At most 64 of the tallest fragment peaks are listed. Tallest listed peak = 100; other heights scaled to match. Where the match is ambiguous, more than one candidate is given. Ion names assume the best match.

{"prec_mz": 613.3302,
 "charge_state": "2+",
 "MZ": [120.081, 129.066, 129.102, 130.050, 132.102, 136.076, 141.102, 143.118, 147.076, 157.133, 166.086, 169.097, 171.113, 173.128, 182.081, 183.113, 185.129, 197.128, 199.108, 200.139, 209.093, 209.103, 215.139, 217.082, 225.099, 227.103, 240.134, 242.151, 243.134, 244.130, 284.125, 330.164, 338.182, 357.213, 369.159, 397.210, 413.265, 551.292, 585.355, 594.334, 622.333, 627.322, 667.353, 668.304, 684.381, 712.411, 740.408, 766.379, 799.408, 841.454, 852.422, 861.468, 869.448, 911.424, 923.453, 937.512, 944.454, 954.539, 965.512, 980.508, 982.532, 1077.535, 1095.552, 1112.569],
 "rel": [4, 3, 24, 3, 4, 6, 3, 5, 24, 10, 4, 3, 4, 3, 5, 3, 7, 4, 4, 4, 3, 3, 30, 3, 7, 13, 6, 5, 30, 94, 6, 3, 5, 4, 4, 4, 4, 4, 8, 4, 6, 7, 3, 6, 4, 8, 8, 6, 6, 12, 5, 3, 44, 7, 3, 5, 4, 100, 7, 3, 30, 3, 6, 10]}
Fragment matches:
y1-H2O	129.07
y1-NH3	130.05
y1	147.08
internal LA-CO	157.13
internal LA	185.13
a2	215.14
y2-NH3	227.10
b2	243.13
y2	244.13
y3	357.21
y6-NH3	667.35
y6	684.38
y7	799.41
a8	841.45
b8-NH3	852.42
b8	869.45
a9	954.54
b9-NH3	965.51
b9	982.53
y10-NH3	1095.55
y10	1112.57
Suggested sequence: LELADRGNLPQ
Match confidence: 99%
Runners-up: -
Calculated mass: 1224.6463 Da
Precursor error: -0.3 ppm
Intensity explained: 67%
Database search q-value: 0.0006
Protein: non-specific serine/threonine protein kinase (CELE_ZK596.2, Q23546)
Protein positions: 81-91
Species: Caenorhabditis elegans
Precursor neutral mass: 1224.646 Da

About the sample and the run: In terms of species, the sample is from Caenorhabditis elegans. Digestion protease: chymotrypsin.